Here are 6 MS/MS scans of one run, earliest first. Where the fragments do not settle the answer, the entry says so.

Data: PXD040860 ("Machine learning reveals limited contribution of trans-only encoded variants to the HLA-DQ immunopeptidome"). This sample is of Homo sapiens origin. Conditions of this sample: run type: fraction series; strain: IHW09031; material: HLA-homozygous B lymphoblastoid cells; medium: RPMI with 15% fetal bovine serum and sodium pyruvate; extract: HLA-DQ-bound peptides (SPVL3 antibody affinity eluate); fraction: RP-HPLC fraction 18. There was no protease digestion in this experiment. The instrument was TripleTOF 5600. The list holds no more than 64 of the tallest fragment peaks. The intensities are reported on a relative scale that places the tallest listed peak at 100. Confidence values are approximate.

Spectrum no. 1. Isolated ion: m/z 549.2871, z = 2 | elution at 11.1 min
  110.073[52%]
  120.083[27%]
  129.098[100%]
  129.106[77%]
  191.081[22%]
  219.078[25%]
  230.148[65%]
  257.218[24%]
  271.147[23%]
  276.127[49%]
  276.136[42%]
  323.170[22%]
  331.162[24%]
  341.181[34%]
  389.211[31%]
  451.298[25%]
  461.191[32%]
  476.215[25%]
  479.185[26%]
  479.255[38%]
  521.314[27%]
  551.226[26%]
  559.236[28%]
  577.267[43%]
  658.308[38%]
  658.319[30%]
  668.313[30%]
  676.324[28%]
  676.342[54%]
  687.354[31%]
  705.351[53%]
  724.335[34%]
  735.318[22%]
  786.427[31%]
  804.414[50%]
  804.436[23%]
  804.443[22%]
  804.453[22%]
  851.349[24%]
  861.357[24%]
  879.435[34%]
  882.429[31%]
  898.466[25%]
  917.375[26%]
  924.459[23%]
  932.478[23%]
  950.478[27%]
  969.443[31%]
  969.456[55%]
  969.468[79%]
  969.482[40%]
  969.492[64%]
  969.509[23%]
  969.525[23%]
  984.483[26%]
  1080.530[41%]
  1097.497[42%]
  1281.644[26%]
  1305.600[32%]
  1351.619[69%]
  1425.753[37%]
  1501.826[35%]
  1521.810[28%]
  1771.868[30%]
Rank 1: KSMETKVQF (firm, 99%)
Modified residues: none
Ion assignments:
- Imm-F, 120.083
- y2-H2O+, 276.136
- b4+, 476.215
- y4+, 521.314
- b5-H2O+, 559.236
- b5+, 577.267
- b6-H2O+, 687.354
- b6+, 705.351
- b7-H2O+, 786.427
- b7+, 804.436
- y7+, 882.429
- b8+, 932.478
- y8+, 969.468

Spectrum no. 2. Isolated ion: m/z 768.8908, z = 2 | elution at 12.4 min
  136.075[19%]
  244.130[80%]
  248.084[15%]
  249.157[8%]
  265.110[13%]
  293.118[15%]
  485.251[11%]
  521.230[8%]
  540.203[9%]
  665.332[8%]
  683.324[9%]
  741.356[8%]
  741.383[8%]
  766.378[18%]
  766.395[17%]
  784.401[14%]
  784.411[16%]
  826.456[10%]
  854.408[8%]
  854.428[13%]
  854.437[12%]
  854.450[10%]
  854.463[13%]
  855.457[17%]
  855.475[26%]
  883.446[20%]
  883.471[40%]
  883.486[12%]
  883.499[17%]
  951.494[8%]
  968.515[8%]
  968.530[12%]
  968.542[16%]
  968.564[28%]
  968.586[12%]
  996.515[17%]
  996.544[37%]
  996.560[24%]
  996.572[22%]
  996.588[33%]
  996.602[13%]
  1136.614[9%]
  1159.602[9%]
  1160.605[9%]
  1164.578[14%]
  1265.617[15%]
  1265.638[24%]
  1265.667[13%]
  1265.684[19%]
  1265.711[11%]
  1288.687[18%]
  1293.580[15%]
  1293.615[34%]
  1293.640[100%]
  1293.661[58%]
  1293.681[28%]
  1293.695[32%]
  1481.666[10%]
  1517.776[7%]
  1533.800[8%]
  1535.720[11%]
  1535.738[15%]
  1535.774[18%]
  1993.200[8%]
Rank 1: GPARETELPAAAEPGA (good, 90%)
Modified residues: none
Ion assignments:
- y3+, 244.130
- y8-H2O+, 665.332
- y8+, 683.324
- b7+, 741.356
- b8+, 854.437
- b9+, 951.494
- a12+, 1136.614
- b12+, 1164.578
- a13+, 1265.638
- b13+, 1293.640

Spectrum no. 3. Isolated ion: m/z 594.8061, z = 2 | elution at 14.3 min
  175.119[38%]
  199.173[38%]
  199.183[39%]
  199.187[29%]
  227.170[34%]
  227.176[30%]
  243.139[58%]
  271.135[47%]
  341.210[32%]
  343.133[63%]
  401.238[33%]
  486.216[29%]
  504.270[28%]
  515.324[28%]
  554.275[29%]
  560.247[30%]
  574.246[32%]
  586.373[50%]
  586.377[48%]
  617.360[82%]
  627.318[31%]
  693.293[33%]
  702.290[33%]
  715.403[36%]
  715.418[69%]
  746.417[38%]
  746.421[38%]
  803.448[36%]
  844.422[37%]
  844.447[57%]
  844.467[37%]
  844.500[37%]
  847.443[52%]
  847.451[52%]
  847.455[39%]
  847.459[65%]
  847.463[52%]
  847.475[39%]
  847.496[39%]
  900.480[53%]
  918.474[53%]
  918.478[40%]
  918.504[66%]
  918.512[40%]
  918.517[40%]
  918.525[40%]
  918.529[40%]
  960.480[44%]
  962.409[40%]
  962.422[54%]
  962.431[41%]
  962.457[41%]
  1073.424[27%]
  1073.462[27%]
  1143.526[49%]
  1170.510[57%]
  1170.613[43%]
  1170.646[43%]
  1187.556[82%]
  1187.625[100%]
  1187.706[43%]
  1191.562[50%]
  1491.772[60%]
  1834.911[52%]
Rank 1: IIYNLWFGY (good, 85%) or other (speculative, 15%)
Modified residues: none
Ion assignments:
- a2+, 199.183
- b2+, 227.176
- b4+, 504.270
- b5+, 617.360
- b6+, 803.448
- y7+, 962.431

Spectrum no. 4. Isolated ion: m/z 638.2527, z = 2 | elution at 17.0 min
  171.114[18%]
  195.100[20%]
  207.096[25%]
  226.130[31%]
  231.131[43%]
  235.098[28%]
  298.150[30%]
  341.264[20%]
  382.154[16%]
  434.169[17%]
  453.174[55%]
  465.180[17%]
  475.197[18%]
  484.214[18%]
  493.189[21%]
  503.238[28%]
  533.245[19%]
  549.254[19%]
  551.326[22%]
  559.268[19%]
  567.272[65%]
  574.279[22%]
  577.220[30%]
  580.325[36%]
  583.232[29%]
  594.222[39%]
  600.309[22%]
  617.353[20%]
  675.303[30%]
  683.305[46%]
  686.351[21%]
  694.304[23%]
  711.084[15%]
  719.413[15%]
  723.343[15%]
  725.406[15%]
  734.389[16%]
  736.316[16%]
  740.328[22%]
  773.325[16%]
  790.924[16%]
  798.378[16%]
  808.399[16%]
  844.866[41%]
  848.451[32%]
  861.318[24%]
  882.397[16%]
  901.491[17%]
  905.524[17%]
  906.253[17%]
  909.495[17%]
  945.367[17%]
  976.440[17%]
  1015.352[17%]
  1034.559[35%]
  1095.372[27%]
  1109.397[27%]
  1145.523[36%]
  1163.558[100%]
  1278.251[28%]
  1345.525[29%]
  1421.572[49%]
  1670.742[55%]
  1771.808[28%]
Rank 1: unassigned

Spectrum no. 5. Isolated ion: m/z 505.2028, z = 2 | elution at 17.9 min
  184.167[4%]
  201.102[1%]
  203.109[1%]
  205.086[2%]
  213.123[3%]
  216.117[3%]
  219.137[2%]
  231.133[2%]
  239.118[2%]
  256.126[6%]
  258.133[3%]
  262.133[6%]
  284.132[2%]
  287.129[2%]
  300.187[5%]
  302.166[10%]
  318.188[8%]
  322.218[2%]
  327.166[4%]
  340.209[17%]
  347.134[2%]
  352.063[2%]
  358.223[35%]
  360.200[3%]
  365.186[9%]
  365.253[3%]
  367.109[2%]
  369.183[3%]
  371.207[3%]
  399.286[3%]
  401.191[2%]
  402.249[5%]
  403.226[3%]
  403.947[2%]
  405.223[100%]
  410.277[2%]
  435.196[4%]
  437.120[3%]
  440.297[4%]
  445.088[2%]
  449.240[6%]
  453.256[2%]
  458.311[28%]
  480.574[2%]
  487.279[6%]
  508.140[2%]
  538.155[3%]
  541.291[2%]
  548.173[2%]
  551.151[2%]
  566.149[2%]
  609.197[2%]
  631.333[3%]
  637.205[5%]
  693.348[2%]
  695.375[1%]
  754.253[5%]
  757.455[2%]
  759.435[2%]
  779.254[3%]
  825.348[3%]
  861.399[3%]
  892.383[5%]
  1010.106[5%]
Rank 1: no peptide assigned

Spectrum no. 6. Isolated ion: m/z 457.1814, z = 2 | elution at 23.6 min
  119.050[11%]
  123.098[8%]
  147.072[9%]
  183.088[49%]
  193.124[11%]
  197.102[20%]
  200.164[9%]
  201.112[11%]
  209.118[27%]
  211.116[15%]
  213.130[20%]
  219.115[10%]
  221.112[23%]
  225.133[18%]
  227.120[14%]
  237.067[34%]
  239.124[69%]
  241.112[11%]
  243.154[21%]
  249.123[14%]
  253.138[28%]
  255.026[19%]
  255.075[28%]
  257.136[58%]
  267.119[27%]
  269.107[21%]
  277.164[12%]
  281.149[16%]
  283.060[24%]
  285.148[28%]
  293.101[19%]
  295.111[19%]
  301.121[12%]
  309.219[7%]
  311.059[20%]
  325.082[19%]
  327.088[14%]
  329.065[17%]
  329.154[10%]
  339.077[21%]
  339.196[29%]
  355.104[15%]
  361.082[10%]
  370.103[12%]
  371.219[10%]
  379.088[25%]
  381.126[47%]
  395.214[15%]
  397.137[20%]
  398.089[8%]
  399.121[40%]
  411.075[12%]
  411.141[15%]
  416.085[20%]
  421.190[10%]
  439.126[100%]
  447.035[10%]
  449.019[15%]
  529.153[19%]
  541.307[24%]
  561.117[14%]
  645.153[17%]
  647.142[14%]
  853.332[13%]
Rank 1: not identified